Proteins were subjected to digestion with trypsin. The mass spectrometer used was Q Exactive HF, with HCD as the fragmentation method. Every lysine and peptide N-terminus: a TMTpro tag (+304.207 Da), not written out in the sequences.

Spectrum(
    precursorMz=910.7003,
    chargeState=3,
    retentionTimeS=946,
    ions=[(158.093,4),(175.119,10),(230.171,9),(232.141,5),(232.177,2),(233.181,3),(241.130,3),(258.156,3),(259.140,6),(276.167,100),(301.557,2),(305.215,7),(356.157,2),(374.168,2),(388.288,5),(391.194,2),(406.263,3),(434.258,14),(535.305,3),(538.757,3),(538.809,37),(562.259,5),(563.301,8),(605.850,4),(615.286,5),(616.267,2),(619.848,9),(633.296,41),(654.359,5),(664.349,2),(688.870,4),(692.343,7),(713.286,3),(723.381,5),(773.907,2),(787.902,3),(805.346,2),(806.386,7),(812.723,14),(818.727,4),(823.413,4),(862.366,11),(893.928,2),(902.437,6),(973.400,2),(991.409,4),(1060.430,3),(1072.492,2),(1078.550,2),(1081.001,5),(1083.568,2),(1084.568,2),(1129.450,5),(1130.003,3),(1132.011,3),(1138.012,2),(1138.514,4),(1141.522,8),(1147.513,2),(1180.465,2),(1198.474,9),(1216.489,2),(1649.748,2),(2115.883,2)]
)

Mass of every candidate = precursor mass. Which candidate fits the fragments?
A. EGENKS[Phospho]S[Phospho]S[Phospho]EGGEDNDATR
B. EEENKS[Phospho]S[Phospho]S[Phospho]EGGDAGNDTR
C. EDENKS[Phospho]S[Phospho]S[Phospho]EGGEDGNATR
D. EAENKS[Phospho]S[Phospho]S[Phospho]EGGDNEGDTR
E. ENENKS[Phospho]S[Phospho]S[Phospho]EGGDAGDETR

B

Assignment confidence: 99%
Fragment matches: y1-NH3 158.093, y1 175.119, y2-H2O 258.156, y2-NH3 259.140, y2 276.167, cleaved tag 305.215, y3-NH3 374.168, y3 391.194, a1 406.263, b1 434.258, a2 535.305, y5 562.259, b2 563.301, y6-H2O 615.286, y6-NH3 616.267, b5 2+ 619.848, y6 633.296, b6-H3PO4 2+ 654.359, a3 664.349, b3 692.343, y8 805.346, b4 806.386, y9 862.366, y10-H2O 973.400, y10 991.409, y11-H3PO4 1060.430